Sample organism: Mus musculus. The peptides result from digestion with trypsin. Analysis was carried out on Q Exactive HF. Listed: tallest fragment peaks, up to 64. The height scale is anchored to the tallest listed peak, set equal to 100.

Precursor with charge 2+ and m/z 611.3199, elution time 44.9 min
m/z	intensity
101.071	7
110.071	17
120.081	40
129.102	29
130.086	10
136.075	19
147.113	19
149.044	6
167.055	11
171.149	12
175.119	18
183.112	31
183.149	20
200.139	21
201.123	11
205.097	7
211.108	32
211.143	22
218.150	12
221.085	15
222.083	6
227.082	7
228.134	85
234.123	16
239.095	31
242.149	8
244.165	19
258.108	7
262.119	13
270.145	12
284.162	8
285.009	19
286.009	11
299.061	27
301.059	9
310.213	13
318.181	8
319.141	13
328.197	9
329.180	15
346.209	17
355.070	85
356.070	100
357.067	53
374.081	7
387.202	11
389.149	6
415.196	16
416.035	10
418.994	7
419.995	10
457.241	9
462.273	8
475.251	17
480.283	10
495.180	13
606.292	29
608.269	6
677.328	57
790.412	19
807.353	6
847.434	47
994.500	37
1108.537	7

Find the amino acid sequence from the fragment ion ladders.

At charge 2+, a precursor m/z of 611.3199 gives a neutral mass of 1220.625 Da.

We read the y series from the C-terminus, starting from water plus a proton (19.018):
y1 147.113: +128.095 = K
y2 218.150: +71.037 = A
y3 346.209: +128.059 = Q
y4 475.251: +129.042 = E
y5 606.292: +131.041 = M
y6 677.328: +71.036 = A
y7 790.412: +113.084 = L/I
y8 847.434: +57.022 = G
y9 994.500: +147.066 = F
y10 1108.537: +114.037 = N
Step from the last y ion to MH+: 113.10 = L/I

LNFGLAMEQAK is the matched peptide, and its calculated mass is 1220.622 Da. The masses do not tell L from I, so that choice is not read from the ladders.

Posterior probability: 0.99
Labelled peaks: 101.07 (imm Q); 120.08 (imm F); 129.10 (y1-H2O); 130.09 (y1-NH3); 147.11 (y1); 200.14 (a2); 201.12 (y2-NH3); 211.11 (b2-NH3); 218.15 (y2); 228.13 (b2); 242.15 (internal GLA); 318.18 (internal FGL); 319.14 (internal NFG); 328.20 (y3-H2O); 329.18 (y3-NH3); 346.21 (y3); 389.15 (internal MEQ); 415.20 (b4-NH3); 457.24 (y4-H2O); 475.25 (y4); 606.29 (y5); 677.33 (y6); 790.41 (y7); 847.43 (y8); 994.50 (y9); 1108.54 (y10)